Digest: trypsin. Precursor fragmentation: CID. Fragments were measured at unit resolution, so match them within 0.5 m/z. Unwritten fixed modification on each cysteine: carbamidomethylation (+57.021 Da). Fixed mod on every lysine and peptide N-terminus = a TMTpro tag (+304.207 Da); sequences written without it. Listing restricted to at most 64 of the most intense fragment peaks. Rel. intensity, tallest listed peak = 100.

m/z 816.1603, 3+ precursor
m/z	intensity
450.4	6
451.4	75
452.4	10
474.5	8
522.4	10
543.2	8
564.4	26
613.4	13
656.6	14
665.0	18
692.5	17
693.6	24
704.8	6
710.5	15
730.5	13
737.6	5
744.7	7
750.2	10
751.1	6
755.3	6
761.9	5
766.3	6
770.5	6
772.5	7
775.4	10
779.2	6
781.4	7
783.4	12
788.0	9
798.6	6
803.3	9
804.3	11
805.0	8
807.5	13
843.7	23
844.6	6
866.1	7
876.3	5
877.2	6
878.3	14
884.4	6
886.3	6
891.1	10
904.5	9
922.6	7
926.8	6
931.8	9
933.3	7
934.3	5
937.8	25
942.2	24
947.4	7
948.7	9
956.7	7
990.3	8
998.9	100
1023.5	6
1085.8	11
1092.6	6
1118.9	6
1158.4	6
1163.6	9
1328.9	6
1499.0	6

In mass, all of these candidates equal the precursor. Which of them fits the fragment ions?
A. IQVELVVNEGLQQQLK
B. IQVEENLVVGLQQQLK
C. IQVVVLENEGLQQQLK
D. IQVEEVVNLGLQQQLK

Pick C, IQVVVLENEGLQQQLK.

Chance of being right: 99%
Peaks accounted for: 451.4 (y1); 452.4 (y1 iso1); 564.4 (y2); 665.0 (b9(2+)); 692.5 (y3); 693.6 (b10(2+)); 750.2 (b11(2+)); 805.0 (b12-H2O(2+)); 843.7 (b5); 844.6 (b5 iso1); 878.3 (b13(2+)); 942.2 (b14(2+) or y14-H2O(2+)); 948.7 (y5); 956.7 (b6); 998.9 (b15(2+)); 1085.8 (b7); 1328.9 (b9); 1499.0 (b11)